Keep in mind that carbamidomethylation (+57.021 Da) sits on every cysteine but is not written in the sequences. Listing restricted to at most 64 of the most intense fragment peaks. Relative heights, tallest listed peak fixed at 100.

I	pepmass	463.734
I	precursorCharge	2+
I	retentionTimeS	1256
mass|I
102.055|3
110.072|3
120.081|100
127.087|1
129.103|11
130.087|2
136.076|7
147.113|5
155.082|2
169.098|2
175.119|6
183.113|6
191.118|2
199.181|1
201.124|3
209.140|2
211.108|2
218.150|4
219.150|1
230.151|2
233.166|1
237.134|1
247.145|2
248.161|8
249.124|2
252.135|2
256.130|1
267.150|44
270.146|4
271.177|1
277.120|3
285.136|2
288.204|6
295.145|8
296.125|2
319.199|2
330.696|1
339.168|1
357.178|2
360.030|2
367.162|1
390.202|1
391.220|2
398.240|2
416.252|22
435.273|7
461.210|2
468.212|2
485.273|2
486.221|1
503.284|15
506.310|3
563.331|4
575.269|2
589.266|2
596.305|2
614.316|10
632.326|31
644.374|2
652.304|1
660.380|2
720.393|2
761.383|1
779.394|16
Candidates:
1. FFESPATK	99%
Modifications: none
Theoretical neutral mass: 925.4545 Da
Bonds covered: 7 of 7
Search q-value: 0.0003
Residues whose order the peaks leave open: none
Explained peaks:
102.055  immonium E
120.081  immonium F
129.103  y1-H2O
130.087  y1-NH3
147.113  y1
169.098  internal PA
230.151  y2-H2O
248.161  y2
249.124  internal FE-CO
252.135  internal PAT-H2O
256.130  internal SPA
267.150  a2
270.146  internal PAT
277.120  internal FE
295.145  b2
319.199  y3
357.178  internal SPAT
390.202  y7++
398.240  y4-H2O
416.252  y4
485.273  y5-H2O
503.284  y5
614.316  y6-H2O
632.326  y6
761.383  y7-H2O
779.394  y7

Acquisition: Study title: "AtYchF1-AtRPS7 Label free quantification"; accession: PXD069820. The sample under study is from Arabidopsis thaliana. Proteins were cut into peptides with trypsin. Spectra were recorded on Orbitrap Fusion Lumos using HCD fragmentation.